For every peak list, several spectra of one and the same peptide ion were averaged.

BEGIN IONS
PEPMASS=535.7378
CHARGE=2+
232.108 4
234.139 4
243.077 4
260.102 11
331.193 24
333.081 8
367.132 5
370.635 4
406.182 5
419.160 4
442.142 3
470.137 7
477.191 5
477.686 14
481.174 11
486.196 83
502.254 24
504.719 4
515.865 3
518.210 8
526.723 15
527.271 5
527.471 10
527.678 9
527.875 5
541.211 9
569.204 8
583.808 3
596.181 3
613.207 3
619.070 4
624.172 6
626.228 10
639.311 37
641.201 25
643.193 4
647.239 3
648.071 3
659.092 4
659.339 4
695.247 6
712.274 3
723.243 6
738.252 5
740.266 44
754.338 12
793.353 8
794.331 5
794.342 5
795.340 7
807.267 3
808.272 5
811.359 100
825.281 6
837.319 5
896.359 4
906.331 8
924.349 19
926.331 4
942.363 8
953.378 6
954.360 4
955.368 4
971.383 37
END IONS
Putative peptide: VC(+57.02)GDHGNPSK
Estimated probability: 0.99
Modifications: carbamidomethylation on C2
Elemental formula: C42H67N15O16S
Calculated monoisotopic mass: 1069.4611 Da
Matched intensity: 76%
Protein: Sucrose synthase 2 (SUS1, P49036)
Location: 612-621
Species: Zea mays
Stretches of unproven order: none
Annotated peaks:
234.139 → y2
331.193 → y3
502.254 → y5
639.311 → y6
754.338 → y7
811.359 → y8
406.182 → y8++
971.383 → y9
486.196 → y9++
260.102 → b2
569.204 → b5
626.228 → b6
740.266 → b7
370.635 → b7++
837.319 → b8
419.160 → b8++
924.349 → b9
793.353 → y8-H2O
794.331 → y8-NH3
953.378 → y9-H2O
954.360 → y9-NH3
477.191 → y9-H2O++
477.686 → y9-NH3++
723.243 → b7-NH3
906.331 → b9-H2O
232.108 → a2
541.211 → a5
712.274 → a7
896.359 → a9
526.723 → precursor-H2O++
333.081 → C(+57.02)GD internal
367.132 → GDHG internal
470.137 → C(+57.02)GDH internal
955.368 → y9-NH3 M+1

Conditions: The analysed material came from Zea mays. Precursors were fragmented using CID.